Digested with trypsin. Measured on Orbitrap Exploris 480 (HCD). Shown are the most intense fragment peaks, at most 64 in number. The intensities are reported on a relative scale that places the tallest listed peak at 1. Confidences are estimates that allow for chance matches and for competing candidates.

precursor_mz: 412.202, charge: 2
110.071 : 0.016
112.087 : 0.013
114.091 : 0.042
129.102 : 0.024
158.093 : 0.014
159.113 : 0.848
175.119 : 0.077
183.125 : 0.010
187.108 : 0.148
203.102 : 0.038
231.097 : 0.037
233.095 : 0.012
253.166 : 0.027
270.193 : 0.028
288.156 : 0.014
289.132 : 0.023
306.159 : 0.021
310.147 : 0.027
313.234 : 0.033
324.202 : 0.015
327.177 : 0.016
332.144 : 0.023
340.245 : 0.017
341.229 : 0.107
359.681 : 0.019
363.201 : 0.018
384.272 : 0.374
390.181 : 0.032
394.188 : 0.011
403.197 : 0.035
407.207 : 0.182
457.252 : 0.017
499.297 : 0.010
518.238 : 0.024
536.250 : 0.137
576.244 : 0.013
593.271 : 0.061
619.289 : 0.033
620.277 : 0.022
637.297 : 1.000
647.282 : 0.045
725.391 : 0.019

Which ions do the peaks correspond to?
y1 +R 175.119, y2 +M 306.159, y3 +T 407.207, y4 +E 536.250, y5 +T 637.297, b2 +SV 187.108, b3 +T 288.156, y1-17 158.093, y2-17 289.132, y3-17 390.181, y4-18 518.238, y5-18 619.289, y5-18^2 310.147, y6-18^2 359.681, a2 159.113, prec-18^2 403.197, int. TE-28 203.102, int. TE 231.097, int. TM 233.095, int. TET 332.144, imm(R-17) 112.087

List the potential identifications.
SVTETMR (0.99)

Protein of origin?
Tryptophan synthase alpha chain (trpA, B2ULH0), residues 196 to 202.

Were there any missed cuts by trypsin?
None.